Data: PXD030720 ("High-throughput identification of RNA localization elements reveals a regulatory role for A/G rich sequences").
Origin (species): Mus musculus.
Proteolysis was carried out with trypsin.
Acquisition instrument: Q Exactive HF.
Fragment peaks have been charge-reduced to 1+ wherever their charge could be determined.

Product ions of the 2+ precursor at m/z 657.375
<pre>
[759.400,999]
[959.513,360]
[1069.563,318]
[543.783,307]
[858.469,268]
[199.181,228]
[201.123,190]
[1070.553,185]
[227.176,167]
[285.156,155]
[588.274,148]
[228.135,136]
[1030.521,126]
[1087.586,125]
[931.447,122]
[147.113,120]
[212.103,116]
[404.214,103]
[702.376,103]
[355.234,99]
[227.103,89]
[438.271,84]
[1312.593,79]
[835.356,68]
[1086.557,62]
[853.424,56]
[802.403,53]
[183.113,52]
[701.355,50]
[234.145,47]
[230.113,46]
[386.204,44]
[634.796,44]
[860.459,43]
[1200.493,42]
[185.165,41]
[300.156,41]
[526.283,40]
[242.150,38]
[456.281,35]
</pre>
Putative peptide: IIQTVGGGAIQEK 99%
Formula: C57H100N16O19
Calculated monoisotopic mass: 1312.7351 Da
Intensity explained: 65%
Cleavages seen: 7 of 12
Taxon: Mus musculus
Neutral mass: 1312.735 Da
Peak identities:
147.113 → y1
183.113 → internal TV-H2O
199.181 → a2
201.123 → internal TV
212.103 → internal QT-H2O
227.176 → b2
230.113 → internal QT
242.150 → internal IQ
355.234 → b3
386.204 → y3-H2O
404.214 → y3
438.271 → b4-H2O
456.281 → b4
702.376 → y7
759.400 → y8
858.469 → y9
959.513 → y10
1069.563 → y11-H2O
1070.553 → y11-NH3